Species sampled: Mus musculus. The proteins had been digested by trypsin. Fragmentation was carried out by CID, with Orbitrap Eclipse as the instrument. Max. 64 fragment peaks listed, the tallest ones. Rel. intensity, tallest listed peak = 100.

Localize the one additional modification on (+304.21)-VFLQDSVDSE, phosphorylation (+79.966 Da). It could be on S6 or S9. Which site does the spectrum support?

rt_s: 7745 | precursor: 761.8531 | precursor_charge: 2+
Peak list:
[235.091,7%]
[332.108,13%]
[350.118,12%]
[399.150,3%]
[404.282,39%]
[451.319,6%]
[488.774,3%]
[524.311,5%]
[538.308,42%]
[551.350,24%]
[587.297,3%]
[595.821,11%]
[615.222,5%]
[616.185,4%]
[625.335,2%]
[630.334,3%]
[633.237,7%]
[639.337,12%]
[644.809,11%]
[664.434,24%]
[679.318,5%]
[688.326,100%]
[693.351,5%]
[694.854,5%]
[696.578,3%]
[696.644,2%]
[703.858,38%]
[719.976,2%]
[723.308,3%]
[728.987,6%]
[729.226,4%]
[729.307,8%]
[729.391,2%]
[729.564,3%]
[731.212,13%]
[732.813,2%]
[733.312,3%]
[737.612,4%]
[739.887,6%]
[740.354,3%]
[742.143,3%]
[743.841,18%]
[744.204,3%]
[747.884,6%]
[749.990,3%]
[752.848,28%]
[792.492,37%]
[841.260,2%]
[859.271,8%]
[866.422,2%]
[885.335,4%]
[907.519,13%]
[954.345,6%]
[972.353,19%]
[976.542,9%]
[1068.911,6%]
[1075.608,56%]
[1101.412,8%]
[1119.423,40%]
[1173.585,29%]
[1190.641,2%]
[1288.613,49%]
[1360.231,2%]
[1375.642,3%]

y3 at 350.118, b7 at 1173.585 and b8 at 1288.613 can be matched with the modification on S6, but not with it on S9. The site is S6: (+304.21)-VFLQDS(+79.97)VDSE.

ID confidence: almost certain
Fragment matches: 235.091 y2; 332.108 y3-H2O; 350.118 y3; 404.282 b1; 551.350 b2; 616.185 y5; 633.237 y6-H3PO4; 664.434 b3; 731.212 y6; 752.848 p-H2O^2; 792.492 b4; 841.260 y7-H2O; 859.271 y7; 907.519 b5; 954.345 y8-H2O; 972.353 y8; 976.542 b6-H3PO4; 1075.608 b7-H3PO4; 1101.412 y9-H2O; 1119.423 y9; 1173.585 b7; 1190.641 b8-H3PO4; 1288.613 b8; 1375.642 b9